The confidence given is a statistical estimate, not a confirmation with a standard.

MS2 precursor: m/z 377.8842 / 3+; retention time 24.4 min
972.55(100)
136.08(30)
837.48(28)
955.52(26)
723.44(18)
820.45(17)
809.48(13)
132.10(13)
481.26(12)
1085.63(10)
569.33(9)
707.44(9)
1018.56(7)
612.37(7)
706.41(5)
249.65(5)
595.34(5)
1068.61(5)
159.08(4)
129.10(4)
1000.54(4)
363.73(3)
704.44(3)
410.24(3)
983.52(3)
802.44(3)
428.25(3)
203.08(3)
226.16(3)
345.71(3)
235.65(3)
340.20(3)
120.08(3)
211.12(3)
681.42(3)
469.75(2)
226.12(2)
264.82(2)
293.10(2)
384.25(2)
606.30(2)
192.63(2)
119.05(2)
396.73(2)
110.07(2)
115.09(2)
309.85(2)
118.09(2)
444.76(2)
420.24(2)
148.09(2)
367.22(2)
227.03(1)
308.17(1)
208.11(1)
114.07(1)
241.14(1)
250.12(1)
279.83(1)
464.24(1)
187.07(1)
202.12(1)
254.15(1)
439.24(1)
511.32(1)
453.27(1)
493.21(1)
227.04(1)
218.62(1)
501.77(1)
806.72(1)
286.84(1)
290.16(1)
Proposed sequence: ARRNPKNYL [0.99]
PTMs: none; Elemental formula: C49H82N18O13; Theoretical neutral mass: 1130.6309 Da; Mass error: -0.1 ppm; Share of listed intensity explained: 62%; Bonds covered: 6 of 8; Organism: Homo sapiens; Residues the ladder does not order: A1-R3
Peak identities: y1 (132.10), b3 (384.25), b3^2 (192.63), b4^2 (249.65), b5 (595.34), b6 (723.44), b7 (837.48), b8 (1000.54), b2-NH3 (211.12), b3-NH3 (367.22), b4-NH3 (481.26), b4-NH3^2 (241.14), b6-NH3 (706.41), b7-NH3 (820.45), b7-H2O^2 (410.24), b8-NH3 (983.52), a7 (809.48), a8 (972.55), internal NPK (340.20), immonium Y (136.08)

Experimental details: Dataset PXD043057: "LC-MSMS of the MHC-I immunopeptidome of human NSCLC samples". The specimen is from Homo sapiens. Recorded for this sample: material: lung tumor tissue; clinical group: non-small cell lung carcinoma; extract: MHC class I immunoprecipitation (W6/32), eluted peptides. There was no protease digestion in this experiment. Spectra from orbitrap.